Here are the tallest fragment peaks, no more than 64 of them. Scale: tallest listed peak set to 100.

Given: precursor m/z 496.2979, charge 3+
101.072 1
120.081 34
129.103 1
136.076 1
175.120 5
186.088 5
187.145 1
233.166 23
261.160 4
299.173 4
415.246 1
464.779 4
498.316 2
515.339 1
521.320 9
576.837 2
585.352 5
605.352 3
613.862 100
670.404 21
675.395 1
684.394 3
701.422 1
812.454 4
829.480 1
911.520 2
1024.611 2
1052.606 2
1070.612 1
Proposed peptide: FLGQLVQWAIRR
Estimated confidence: confident
Mods: none
Chemical formula: C70H111N21O15
Calculated monoisotopic mass: 1485.8569 Da
Matched intensity: 97%
Bonds covered: 9 of 11
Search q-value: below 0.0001
Protein match: AMMECR1 domain-containing protein (DVU_0739, Q72E40)
Location: 15-26
Order not shown by the fragments: A9-R11
Fragment ions: 101.072 = imm. Q, 120.081 = imm. F, 175.120 = y1, 186.088 = int. GQ, 233.166 = a2, 261.160 = b2, 299.173 = int. LGQ, 415.246 = y6++, 464.779 = y7++, 498.316 = y4-NH3, 515.339 = y4, 521.320 = y8++, 576.837 = y9-NH3++, 585.352 = y9++, 605.352 = y10-NH3++, 613.862 = y10++, 670.404 = y11++, 684.394 = y5-NH3, 701.422 = y5, 812.454 = y6-NH3, 829.480 = y6, 911.520 = y7-NH3, 1024.611 = y8-NH3

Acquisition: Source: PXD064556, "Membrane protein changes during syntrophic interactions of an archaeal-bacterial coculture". Species listed for the study: Nitratidesulfovibrio vulgaris str. Hildenborough and Methanococcus maripaludis S2. The sample: material: whole cells; medium: CCMA medium, anaerobic, 37 °C; time: stationary phase. Proteolysis was carried out with trypsin. Fragmentation by HCD; spectra measured on Orbitrap Exploris 480.